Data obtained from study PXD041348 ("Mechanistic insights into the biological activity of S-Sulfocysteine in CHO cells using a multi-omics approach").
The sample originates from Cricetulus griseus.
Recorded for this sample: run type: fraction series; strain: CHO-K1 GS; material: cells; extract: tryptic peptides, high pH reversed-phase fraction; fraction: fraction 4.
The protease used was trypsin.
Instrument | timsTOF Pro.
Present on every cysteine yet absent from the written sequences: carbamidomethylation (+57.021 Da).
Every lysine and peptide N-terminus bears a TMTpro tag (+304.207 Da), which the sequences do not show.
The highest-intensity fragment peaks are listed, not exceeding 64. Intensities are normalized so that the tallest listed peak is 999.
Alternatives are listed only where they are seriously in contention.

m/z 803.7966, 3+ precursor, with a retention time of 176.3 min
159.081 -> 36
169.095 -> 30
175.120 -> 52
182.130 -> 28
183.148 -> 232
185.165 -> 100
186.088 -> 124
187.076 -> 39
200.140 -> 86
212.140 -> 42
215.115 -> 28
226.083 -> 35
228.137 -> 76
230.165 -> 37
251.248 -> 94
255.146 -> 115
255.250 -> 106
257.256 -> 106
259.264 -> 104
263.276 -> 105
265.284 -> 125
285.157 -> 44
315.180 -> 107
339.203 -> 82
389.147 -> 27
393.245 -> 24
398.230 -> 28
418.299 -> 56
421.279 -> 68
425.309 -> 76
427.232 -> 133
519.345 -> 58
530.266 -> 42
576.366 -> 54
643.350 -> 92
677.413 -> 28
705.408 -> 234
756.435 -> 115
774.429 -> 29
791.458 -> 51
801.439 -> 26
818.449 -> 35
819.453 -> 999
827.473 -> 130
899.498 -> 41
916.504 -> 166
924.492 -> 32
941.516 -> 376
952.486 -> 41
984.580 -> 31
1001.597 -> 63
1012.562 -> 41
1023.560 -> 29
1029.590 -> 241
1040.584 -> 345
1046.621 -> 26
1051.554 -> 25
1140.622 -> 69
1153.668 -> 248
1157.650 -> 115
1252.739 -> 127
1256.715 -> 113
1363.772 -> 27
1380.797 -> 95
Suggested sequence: LTGENPLQVLVNAIINSGPR (confident)
PTMs: only the fixed ones; Monoisotopic mass: 2408.3712 Da; Explained intensity: 68%; Bond coverage: 16 of 19; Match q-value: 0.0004; Protein match: Small ribosomal subunit protein uS7 (Rps5, A0A061HTF9); Organism: Cricetulus griseus; Precursor neutral mass: 2408.368 Da; Termini: one end was not made by the enzyme; Order taken from the database: N16-P19
Ion assignments:
y(1): 175.120
int NA: 186.088
y(2)-NH3: 255.146
int VNA: 285.157
int PLQ: 339.203
b(1): 418.299
b(2): 519.345
y(5): 530.266
b(3): 576.366
y(6): 643.350
a(4): 677.413
b(4): 705.408
y(7): 756.435
a(5): 791.458
b(5)-H2O: 801.439
b(5): 819.453
y(8): 827.473
b(6): 916.504
y(9)-NH3: 924.492
y(9): 941.516
a(7): 1001.597
b(7)-NH3: 1012.562
y(10)-NH3: 1023.560
b(7): 1029.590
y(10): 1040.584
b(8)-NH3: 1140.622
y(11): 1153.668
b(8): 1157.650
y(12): 1252.739
b(9): 1256.715
y(13)-NH3: 1363.772
y(13): 1380.797